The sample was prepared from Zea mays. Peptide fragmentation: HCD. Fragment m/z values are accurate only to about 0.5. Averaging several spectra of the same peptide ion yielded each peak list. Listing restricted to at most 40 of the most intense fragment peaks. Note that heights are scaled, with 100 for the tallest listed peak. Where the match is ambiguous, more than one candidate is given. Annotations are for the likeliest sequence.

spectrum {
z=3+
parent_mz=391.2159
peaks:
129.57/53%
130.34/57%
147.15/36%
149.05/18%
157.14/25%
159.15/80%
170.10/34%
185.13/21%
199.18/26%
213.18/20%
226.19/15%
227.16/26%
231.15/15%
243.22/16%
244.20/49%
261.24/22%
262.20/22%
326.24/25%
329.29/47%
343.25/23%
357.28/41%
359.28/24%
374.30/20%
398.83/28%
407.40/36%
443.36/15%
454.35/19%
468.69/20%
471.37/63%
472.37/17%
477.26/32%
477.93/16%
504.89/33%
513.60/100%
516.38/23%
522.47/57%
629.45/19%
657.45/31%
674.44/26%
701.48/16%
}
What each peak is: y1 +K = 147.15, y2 +D = 262.20, y3 +P = 359.28, y5 +WR = 701.48, b2 +RS = 244.20, b3 +I = 357.28, b4 +N = 471.37, b5 +W = 657.45, b6^2 +R = 407.40, b8^2 +PD = 513.60, b2-18 = 226.19, b2-17 or b4-18^2 = 227.16, a3 or b5^2 = 329.29, imm W = 159.15, b4 13C = 472.37
Best hit: RSINWRPDK - high, 99%
Modified residues: none
Monoisotopic mass: 1170.6258 Da
Share of listed intensity explained: 48%
Order not shown by the fragments: R1-S2